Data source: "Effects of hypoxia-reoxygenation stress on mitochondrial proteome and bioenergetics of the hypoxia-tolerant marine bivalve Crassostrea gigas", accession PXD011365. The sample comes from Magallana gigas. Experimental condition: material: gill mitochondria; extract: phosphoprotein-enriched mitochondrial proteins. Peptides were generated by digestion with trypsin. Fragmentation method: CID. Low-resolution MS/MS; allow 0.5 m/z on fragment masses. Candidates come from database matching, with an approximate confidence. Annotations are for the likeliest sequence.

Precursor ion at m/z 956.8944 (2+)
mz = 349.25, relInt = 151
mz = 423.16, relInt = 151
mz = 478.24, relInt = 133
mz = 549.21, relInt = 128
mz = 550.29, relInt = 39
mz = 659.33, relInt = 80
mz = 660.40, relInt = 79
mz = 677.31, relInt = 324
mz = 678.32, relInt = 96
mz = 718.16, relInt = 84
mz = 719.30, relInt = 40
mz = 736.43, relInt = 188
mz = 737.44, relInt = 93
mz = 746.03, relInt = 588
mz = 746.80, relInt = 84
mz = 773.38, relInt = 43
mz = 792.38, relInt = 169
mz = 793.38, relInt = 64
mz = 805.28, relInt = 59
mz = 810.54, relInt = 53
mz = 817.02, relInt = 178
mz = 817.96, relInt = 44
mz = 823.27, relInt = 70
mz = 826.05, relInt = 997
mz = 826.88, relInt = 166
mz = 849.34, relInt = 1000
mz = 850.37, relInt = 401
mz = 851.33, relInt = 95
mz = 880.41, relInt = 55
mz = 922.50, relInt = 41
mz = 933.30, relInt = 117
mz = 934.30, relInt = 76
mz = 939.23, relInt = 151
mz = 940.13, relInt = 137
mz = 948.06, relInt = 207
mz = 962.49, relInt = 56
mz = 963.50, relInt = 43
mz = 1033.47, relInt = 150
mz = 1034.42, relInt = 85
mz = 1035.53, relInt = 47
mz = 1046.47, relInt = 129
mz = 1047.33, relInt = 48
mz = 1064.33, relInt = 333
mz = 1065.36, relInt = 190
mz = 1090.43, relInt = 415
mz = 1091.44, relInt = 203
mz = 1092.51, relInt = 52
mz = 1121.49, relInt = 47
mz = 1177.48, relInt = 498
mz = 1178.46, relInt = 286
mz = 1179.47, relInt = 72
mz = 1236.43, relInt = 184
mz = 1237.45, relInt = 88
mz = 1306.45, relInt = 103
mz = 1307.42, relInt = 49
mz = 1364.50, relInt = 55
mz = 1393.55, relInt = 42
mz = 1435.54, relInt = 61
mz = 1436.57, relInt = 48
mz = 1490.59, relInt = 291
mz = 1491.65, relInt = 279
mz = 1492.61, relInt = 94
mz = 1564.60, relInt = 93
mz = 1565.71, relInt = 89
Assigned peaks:
mz,ion
349.25,y2
423.16,b3
478.24,y3
549.21,y4
550.29,y4+i
659.33,y5-H2O
677.31,y5
678.32,y5+i
718.16,b6-H2O
719.30,b6-H2O+i
736.43,b6
737.44,b6+i
746.03,y14^2
792.38,y6
793.38,y6+i
805.28,b7-H2O
817.02,y15-H2O^2
823.27,b7
826.05,y15^2
849.34,y7
850.37,y7+i
880.41,b8
933.30,b9-H2O
934.30,b9-H2O+i
948.06,prec-H2O^2
962.49,y8
963.50,y8+i
1033.47,y9
1034.42,y9+i
1046.47,b10-H2O
1047.33,b10-H2O+i
1064.33,b10
1065.36,b10+i
1090.43,y10
1091.44,y10+i
1121.49,b11
1177.48,y11
1178.46,y11+i
1236.43,b12
1237.45,b12+i
1306.45,y12
1307.42,y12+i
1364.50,b13
1393.55,y13
1435.54,b14
1436.57,b14+i
1490.59,y14
1491.65,y14+i
1564.60,b15
1565.71,b15+i
Proposed peptide: FDC(+57.02)PSESGALGDQAEC(+71.04)R
ID confidence: 75%
Observed mass: 1911.774 Da